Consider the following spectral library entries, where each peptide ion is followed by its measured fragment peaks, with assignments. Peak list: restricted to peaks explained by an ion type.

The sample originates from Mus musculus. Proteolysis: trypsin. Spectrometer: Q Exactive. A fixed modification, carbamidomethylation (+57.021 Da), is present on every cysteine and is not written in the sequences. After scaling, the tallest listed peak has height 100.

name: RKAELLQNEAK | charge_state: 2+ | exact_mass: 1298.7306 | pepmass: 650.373
Ion m/z|RelativeIntensity|assignment
101.072|17|imm. Q
102.056|5|imm. E
112.088|6|imm. R-NH3
129.103|100|y1-H2O
130.087|39|y1-NH3
147.113|70|y1
200.140|6|y2-H2O
218.150|72|y2
226.083|5|int. NE-H2O
244.093|15|int. NE
315.132|5|int. NEA
329.181|13|y3-H2O
347.193|12|y3
461.237|7|y4
468.765|6|b8-NH3++
477.280|15|b8++
485.281|18|b4
533.291|7|b9-NH3++
541.800|17|b9++
570.375|5|a5
598.368|15|b5
641.364|7|precursor-H2O++
641.868|29|precursor-NH3++
683.455|14|a6
694.421|5|b6-NH3
711.451|19|b6
839.504|24|b7
927.481|5|y8-NH3
953.544|15|b8
1082.601|32|b9
1125.636|7|y10-H2O
1143.634|4|y10
1153.622|15|b10
Confidence: confident, 99%

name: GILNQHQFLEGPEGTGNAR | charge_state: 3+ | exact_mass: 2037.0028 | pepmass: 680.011
Ion m/z|RelativeIntensity|assignment
143.118|32|a2
155.081|11|int. GP
158.092|6|y1-NH3
171.113|10|b2
175.119|22|y1
186.088|6|int. NA
199.108|7|int. PE-CO
227.104|6|int. PE
228.134|7|int. LN
243.136|6|int. LE
246.160|5|y2
284.125|11|int. EGP
392.193|9|y8-H2O++
401.198|35|y8++
417.222|23|y4
518.269|11|y5
557.278|7|y6-H2O
575.292|100|y6
686.323|19|y7-H2O
704.335|46|y7
801.384|42|y8
858.407|56|y9
938.487|19|b8
987.446|38|y10
Confidence: confident, 99%